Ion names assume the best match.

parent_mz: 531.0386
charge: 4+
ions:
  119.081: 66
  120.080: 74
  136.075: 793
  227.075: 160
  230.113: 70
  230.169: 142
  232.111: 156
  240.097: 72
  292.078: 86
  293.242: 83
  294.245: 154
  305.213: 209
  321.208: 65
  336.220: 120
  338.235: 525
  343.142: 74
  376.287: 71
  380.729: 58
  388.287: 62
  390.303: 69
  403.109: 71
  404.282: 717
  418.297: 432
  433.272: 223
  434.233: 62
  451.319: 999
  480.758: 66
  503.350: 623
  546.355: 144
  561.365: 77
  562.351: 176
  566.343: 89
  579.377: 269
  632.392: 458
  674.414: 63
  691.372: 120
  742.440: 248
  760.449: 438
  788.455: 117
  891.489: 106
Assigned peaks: 451.319 y1, 136.075 immonium Y, 404.282 b1, 503.350 b2, 632.392 b3, 760.449 b4, 579.377 y2, 742.440 y3, 305.213 tag ion, 562.351 y2-NH3, 891.489 b5, 292.078 internal MC[+57.0215], 561.365 y2-H2O, 376.287 a1, 230.113 internal TQ
Candidate: [+304.2071]-VVEQMC[+57.0215]VTQYQK[+304.2071] (confidence 0.99)
Modifications: a TMTpro tag on the N-terminus, carbamidomethylation on C6 and a TMTpro tag on K12; Formula: C80[13C]14H155N19[15N]4O27S2; Theoretical neutral mass: 2120.1255 Da; Precursor mass error: -0.1 ppm; Matched intensity: 62%; From protein: Major prion protein (Prnp, P13852); Residues: 209-220; Species: Rattus norvegicus; Precursor neutral mass: 2120.125 Da; Residues whose order the peaks leave open: C6-Q9

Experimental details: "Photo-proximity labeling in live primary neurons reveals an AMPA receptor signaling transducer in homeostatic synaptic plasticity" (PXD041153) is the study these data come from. organism=Rattus norvegicus. Photo-proximity labeling with antibody-conjugated flavin photocatalysts was used in live primary rat neurons to biotinylate and recover proteins near the GluA1 subunit of AMPA receptors. Enriched proteins were quantified by TMT multiplexed proteomics to find interactors, leading to a calcium sensor involved in homeostatic plasticity. The sample: material: primary neurons. The peptides result from digestion with trypsin. The mass spectrometer was Orbitrap Exploris 480. Fragments with a clear isotope pattern were recalculated as singly charged ions.